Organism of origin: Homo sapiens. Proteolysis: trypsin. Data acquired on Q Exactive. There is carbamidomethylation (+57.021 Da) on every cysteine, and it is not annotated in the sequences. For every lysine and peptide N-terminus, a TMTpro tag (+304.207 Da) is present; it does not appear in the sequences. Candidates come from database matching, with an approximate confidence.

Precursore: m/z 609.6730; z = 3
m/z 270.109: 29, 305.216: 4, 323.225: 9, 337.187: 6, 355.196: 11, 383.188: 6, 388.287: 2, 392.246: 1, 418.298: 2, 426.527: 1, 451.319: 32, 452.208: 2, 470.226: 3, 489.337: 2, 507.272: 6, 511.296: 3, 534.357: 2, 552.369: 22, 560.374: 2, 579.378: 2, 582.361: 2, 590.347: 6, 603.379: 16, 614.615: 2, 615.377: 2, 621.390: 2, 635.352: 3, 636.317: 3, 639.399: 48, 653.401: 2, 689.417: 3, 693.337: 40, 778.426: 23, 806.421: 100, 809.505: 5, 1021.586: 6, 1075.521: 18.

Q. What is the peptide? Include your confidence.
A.
#1 SDEGLPDGLSTK: secure

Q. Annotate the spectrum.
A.
m/z 270.109: int(PDG)
m/z 305.216: whole tag
m/z 392.246: b1
m/z 451.319: y1
m/z 470.226: int(PDGLS)
m/z 507.272: b2
m/z 511.296: y7++
m/z 534.357: y2-H2O
m/z 552.369: y2
m/z 621.390: y3-H2O
m/z 636.317: b3
m/z 639.399: y3
m/z 693.337: b4
m/z 778.426: a5
m/z 806.421: b5
m/z 809.505: y5
m/z 1021.586: y7
m/z 1075.521: b8

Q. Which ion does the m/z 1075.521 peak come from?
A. What appears at m/z 1075.521 is b8, namely the first 8 residues (SDEGLPDG), charge 1+.